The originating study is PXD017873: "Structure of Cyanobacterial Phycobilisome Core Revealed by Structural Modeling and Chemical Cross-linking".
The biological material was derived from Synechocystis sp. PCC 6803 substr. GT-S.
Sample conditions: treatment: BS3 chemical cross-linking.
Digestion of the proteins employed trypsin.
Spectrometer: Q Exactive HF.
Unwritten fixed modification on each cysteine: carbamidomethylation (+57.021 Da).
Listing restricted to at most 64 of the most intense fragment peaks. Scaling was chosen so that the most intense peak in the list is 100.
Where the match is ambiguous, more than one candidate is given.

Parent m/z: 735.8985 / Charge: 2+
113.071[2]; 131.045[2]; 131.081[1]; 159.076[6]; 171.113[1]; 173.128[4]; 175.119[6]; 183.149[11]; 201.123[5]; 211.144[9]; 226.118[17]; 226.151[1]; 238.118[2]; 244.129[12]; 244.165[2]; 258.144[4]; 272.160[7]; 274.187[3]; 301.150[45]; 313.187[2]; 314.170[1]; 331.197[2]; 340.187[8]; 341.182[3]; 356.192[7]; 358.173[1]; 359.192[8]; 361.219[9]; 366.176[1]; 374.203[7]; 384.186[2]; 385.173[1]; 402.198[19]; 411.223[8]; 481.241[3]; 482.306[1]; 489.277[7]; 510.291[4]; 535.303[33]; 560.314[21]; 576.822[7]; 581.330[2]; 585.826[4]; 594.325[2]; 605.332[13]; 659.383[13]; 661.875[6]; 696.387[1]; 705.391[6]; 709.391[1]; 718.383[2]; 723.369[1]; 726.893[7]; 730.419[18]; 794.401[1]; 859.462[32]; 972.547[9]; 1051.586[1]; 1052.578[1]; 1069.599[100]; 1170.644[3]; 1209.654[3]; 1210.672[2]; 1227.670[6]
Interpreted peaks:
ion	m/z
y1 +R	175.119
y2 +V	274.187
y3 +S	361.219
y4 +Q	489.277
y5 +A	560.314
y6 +V	659.383
y7 +A	730.419
y8 +E	859.462
y9 +I	972.547
y10 +P	1069.599
y10^2	535.303
y11 +T	1170.644
y11^2	585.826
y12 +G	1227.670
b1 +(+43.01)-S	131.045
b2 +L	244.129
b3 +G	301.150
b4 +T	402.198
y10-H2O	1051.586
y10-NH3	1052.578
y11-H2O^2	576.822
y12-H2O	1209.654
y12-H2O^2	605.332
y13-H2O^2	661.875
b2-H2O	226.118
b4-H2O	384.186
b5-H2O	481.241
b6-H2O	594.325
b7-H2O	723.369
b8-H2O	794.401
a4	374.203
precursor-H2O^2	726.893
int(GT-CO)	131.081
int(GT)	159.076
int(LG)	171.113
int(PI-CO)	183.149
int(PI)	211.144
int(LGT)	272.160
int(IEA)	314.170
int(PIE)	340.187
int(PIEA)	411.223
int(PIEAV)	510.291
int(PIEAVA)	581.330
Top candidate: (+43.01)-SLGTPIEAVAQSVR (fairly confident)
Mods: carbamylation on the N-terminus | Formula: C62H107N19O22 | Intensity explained: 89% | Taxon: Synechocystis sp. | Order not shown by the fragments: none